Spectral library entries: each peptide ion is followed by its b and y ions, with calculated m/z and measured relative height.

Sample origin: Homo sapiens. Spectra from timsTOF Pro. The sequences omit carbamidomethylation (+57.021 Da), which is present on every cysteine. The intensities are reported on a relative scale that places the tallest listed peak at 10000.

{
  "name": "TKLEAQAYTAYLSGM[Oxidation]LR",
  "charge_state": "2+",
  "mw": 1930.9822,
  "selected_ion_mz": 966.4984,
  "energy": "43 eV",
  "productMz": [288.203, 343.234, 472.277, 492.260, 543.314, 579.292, 671.372, 692.376, 742.409, 855.439, 905.473, 926.476, 1006.520, 1027.524, 1077.557, 1190.587, 1240.621, 1261.625, 1389.683, 1440.737, 1460.720],
  "h": [4631, 5791, 10000, 8423, 9263, 6104, 6631, 4841, 6631, 6211, 3052, 8633, 3264, 6313, 2316, 4526, 5264, 2527, 3789, 2316, 3157],
  "assignment": ["y2+", "b3+", "b4+", "y4+", "b5+", "y5+", "b6+", "y6+", "b7+", "y7+", "b8+", "y8+", "b9+", "y9+", "b10+", "y10+", "b11+", "y11+", "y12+", "b13+", "y13+"]
}

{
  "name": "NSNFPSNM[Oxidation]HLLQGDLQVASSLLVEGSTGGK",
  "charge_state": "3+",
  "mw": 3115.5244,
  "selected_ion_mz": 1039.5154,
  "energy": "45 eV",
  "productMz": [202.082, 316.125, 362.203, 449.235, 463.194, 506.257, 523.211, 579.753, 635.299, 636.296, 700.325, 716.886, 734.368, 786.349, 842.891, 847.452, 906.920, 923.481, 956.455, 960.536, 991.973, 1047.568, 1079.005, 1134.600, 1135.547, 1192.089, 1205.637, 1271.584, 1279.150, 1304.706, 1327.676, 1334.655, 1432.764, 1684.775],
  "h": [6426, 3650, 1678, 4014, 6133, 3650, 4817, 5986, 10000, 2627, 2847, 4307, 7739, 3213, 4160, 2190, 4890, 1898, 9199, 2920, 1970, 1168, 3870, 4014, 7300, 3140, 2190, 2263, 3213, 4087, 3940, 4670, 3284, 730],
  "assignment": ["b2+", "b3+", "y4+", "y5+", "b4+", "y6+", "b9++", "b10++", "y7+", "b11++", "b12++", "y15++", "y8+", "b14++", "b15++", "y9+", "b16++", "y19++", "b17++", "y10+", "b18++", "y11+", "b20++", "y12+", "b21++", "b22++", "y13+", "b11+", "y25++", "y14+", "y26++", "b25++", "y15+", "b15+"]
}

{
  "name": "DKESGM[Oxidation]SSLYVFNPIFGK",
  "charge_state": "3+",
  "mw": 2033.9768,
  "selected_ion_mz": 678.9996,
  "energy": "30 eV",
  "productMz": [281.173, 351.203, 411.729, 460.204, 461.263, 464.287, 476.208, 517.225, 542.795, 557.740, 561.340, 607.274, 664.261, 675.382, 680.808, 686.369, 737.830, 751.293, 822.451, 838.325, 842.898, 921.519, 951.409, 1084.583, 1114.472, 1197.667, 1213.541],
  "h": [5952, 2520, 5112, 3665, 4810, 4734, 5498, 2367, 5498, 4734, 8018, 5039, 3894, 5039, 5342, 3740, 4275, 840, 10000, 3816, 4351, 1908, 992, 764, 3281, 4275, 1755],
  "assignment": ["y5++", "y3+", "y7++", "b4+", "y8++", "y4+", "b9++", "b5+", "y9++", "b10++", "y5+", "b11++", "b6+", "y6+", "b12++", "y12++", "b13++", "b7+", "y7+", "b8+", "b15++", "y8+", "b9+", "y9+", "b10+", "y10+", "b11+"]
}

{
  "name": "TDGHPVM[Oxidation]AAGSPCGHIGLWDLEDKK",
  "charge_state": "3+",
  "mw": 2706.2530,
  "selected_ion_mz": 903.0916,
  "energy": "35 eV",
  "productMz": [390.235, 411.162, 508.215, 520.727, 632.361, 677.362, 677.779, 802.851, 825.356, 834.414, 896.393, 906.441, 933.468, 941.959, 953.415, 1040.447, 1046.552, 1103.573, 1149.056, 1216.657, 1217.034, 1217.586],
  "h": [6733, 7920, 4355, 10000, 6235, 8120, 2573, 6040, 6436, 8418, 8711, 2278, 1287, 5249, 2476, 1980, 6436, 4556, 4851, 2079, 6235, 7129],
  "assignment": ["y3+", "b4+", "b5+", "b11++", "y5+", "y11++", "b14++", "b16++", "b8+", "y14++", "b9+", "y16++", "y7+", "y17++", "b10+", "b11+", "y8+", "y9+", "y21++", "y10+", "b23++", "y22++"]
}

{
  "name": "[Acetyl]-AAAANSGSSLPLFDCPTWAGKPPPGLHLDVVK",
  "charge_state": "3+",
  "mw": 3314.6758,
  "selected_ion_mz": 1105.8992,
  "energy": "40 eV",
  "productMz": [256.129, 327.166, 345.250, 441.209, 528.241, 537.819, 585.263, 586.345, 672.295, 678.904, 710.420, 714.422, 759.327, 807.462, 872.411, 906.512, 977.578, 986.527, 1044.041, 1074.631, 1117.575, 1171.683, 1174.117, 1222.643, 1279.185, 1303.639, 1322.701, 1356.800, 1366.217, 1394.728, 1438.244, 1495.266, 1530.784],
  "h": [8354, 9409, 5063, 5396, 7236, 10000, 5527, 6709, 4934, 9077, 1908, 3948, 3750, 2961, 3354, 4802, 1710, 4014, 4343, 1382, 3486, 855, 3684, 5459, 2632, 724, 3486, 724, 3618, 2764, 1053, 3948, 3420],
  "assignment": ["b3+", "b4+", "y3+", "b5+", "b6+", "y10++", "b7+", "y11++", "b8+", "y13++", "y6+", "y14++", "b9+", "y15++", "b10+", "y17++", "y9+", "y18++", "y19++", "y10+", "y20++", "y11+", "y21++", "y22++", "y23++", "b26++", "y24++", "y13+", "y25++", "y26++", "y27++", "y28++", "y29++"]
}

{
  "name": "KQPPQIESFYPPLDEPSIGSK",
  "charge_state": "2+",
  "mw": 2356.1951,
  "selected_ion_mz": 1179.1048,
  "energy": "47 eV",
  "productMz": [257.161, 588.335, 717.378, 1042.542, 1055.552, 1139.594, 1218.615, 1536.758],
  "h": [4924, 2986, 7314, 10000, 3433, 1493, 8506, 8804],
  "assignment": ["b2+", "y6+", "y7+", "y10+", "b9+", "y11+", "b10+", "y14+"]
}